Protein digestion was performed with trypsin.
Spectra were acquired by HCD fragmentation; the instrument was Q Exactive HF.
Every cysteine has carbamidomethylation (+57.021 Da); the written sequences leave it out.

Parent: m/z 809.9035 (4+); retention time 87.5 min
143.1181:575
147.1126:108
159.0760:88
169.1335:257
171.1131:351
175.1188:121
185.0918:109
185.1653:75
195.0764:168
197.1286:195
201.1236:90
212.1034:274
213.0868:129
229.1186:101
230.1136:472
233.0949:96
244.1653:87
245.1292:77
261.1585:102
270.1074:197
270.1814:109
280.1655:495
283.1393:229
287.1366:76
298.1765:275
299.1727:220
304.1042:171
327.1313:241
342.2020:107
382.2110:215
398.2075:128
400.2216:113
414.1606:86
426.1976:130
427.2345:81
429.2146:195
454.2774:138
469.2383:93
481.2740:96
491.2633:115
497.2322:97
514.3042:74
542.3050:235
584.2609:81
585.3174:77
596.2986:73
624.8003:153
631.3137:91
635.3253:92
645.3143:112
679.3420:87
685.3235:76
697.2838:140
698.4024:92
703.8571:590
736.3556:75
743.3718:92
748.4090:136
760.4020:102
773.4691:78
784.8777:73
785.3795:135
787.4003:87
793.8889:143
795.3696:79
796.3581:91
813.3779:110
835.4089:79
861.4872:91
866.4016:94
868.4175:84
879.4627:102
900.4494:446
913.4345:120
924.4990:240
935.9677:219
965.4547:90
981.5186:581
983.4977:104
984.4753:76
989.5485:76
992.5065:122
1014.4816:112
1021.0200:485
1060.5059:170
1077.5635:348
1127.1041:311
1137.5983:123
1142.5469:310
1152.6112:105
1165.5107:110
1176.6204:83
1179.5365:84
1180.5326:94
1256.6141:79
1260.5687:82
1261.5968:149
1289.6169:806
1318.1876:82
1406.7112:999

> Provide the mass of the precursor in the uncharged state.
Neutral mass = 4 × (m/z − 1.00728) = 3235.585 Da.

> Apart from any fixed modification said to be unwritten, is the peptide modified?
Negative.

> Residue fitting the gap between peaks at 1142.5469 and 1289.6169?
The peaks are 147.0700 apart, matching phenylalanine (F) with residue mass 147.0684.

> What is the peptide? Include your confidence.
TQGEDVRVEGAFPVTMLPGDGVGPELMHAVK, 0.90

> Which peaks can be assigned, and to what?
147.11 is y1, 454.28 is y4, 585.32 is y5, 698.40 is y6, 924.50 is y8, 981.52 is y9, 491.26 is y9++, 1406.71 is y14, 703.86 is y14++, 760.40 is y15++, 230.11 is b2, 287.14 is b3, 1014.48 is b9, 1142.55 is b11, 1289.62 is b12, 645.31 is b12++, 743.37 is b14++, 793.89 is b15++, 212.10 is b2-H2O, 213.09 is b2-NH3, 270.11 is b3-NH3, 868.42 is b8-NH3, 685.32 is b13-NH3++, 785.38 is b15-NH3++, 984.48 is b19-NH3++, 1261.60 is b25-NH3++, 280.17 is int. PVT-H2O, 298.18 is int. PVT, 327.13 is int. PGDG, 426.20 is int. PGDGV, 429.21 is int. PVTM, 542.31 is int. PVTML
Probably co-isolated: GIQTSDPNAVVIGLAPEHFHYQILNQAFR/4 at m/z 809.67, with 171.11 is b2, 175.12 is y1, 299.17 is b3, 400.22 is b4, 635.33 is y5, 748.41 is y6, 813.38 is b8, 989.55 is y8, 1152.61 is y9